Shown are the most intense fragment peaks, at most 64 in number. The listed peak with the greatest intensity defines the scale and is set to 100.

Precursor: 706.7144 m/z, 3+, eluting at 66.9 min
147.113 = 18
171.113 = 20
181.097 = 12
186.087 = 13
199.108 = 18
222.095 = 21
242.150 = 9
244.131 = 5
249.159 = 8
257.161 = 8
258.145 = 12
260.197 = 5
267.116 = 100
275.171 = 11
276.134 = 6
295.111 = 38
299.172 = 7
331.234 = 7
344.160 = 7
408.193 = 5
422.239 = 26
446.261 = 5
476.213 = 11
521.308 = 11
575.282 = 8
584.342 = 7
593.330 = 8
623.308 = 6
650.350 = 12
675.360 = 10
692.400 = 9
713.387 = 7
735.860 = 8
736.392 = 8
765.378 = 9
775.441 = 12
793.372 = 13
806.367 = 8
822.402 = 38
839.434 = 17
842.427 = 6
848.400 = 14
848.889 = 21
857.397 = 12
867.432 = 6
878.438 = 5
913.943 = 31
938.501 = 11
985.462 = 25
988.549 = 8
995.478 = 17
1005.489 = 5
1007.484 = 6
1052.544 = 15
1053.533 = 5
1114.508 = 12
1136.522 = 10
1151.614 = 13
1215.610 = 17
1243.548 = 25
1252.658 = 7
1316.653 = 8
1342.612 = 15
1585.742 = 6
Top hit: ANIAGKPVVTATQMLESM[Oxidation]IK
Confidence: 90%
Mods: oxidation on M18 | Calculated mass: 2117.1224 Da | Precursor mass error: -0.5 ppm | Bond coverage: 7 of 19 | Species: Ectocarpus siliculosus | Precursor neutral mass: 2117.121 Da
Annotation:
* 147.113 = y1
* 186.087 = b2
* 260.197 = y2
* 299.172 = b3
* 575.282 = y10-18^2+
* 623.308 = y5
* 736.392 = y6
* 867.432 = y7
Probable second peptide in the scan: MYIQDKVEEYGDEVFQK/3 at m/z 707.67, with y2 275.171, b2 295.111, b3 408.193, y3 422.239, y4 521.308, y5 650.350, y6 765.378, y7 822.402, y8 985.462, b8 1007.484, y9 1114.508, y10 1243.548, y11 1342.612, y13 1585.742

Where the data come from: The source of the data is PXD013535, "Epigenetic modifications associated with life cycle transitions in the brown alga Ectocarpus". The material is from Ectocarpus siliculosus. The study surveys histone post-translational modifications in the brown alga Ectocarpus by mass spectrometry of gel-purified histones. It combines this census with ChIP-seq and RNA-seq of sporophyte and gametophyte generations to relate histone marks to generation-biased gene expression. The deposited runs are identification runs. Recorded for this sample: strain: Ec32; material: histones from isolated nuclei; extract: acid-extracted histones, SDS-PAGE gel band, protease digest. Enzyme: trypsin. The instrument was Q Exactive HF-X, and the fragmentation method was HCD.